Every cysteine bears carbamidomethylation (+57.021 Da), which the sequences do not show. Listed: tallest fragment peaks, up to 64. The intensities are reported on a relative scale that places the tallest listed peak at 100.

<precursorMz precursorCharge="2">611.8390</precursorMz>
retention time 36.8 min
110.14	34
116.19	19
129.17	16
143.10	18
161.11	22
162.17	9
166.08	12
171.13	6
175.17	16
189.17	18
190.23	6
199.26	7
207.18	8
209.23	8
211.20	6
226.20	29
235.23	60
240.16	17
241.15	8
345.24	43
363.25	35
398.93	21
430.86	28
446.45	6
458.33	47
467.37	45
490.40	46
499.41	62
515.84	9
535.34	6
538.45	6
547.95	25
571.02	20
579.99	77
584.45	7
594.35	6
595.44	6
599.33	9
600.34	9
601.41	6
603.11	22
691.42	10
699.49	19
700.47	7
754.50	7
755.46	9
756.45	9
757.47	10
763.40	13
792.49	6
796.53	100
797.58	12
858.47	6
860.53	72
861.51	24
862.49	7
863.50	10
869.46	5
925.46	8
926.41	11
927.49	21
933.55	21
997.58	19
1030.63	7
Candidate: KPHPGM[+15.9949]LISAR
Confidence: 90%
Other possibilities: KPHPGM[+15.9949]LLSAR, 10%
The sequence fits with Ile and with Leu.
Modifications: oxidation on M6; Formula: C53H91N17O14S; Calculated mass: 1221.6652 Da; Error: -1.4 ppm; Explained intensity: 35%; Observed mass: 1221.663 Da; Order taken from the database: G5-L7, I8-A10
Fragment matches, assuming the first:
175.17	y1
446.45	y4
763.40	y7
860.53	y8
430.86	y8++
997.58	y9
547.95	y10++
226.20	b2
363.25	b3
209.23	b2-NH3
345.24	b3-H2O
1030.63	b10-H2O
499.41	y9++ or b5-H2O
603.11	parent-H2O++
110.14	imm H
861.51	y8 M+1

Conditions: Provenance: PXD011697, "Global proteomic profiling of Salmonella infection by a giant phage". Sample conditions: organism: Salmonella enterica serovar Typhimurium; material: cells; medium: M9CA medium with glucose. The peptides result from digestion with trypsin. The data come from Orbitrap Fusion Lumos. The fragment scans are low resolution (about ±0.5 m/z).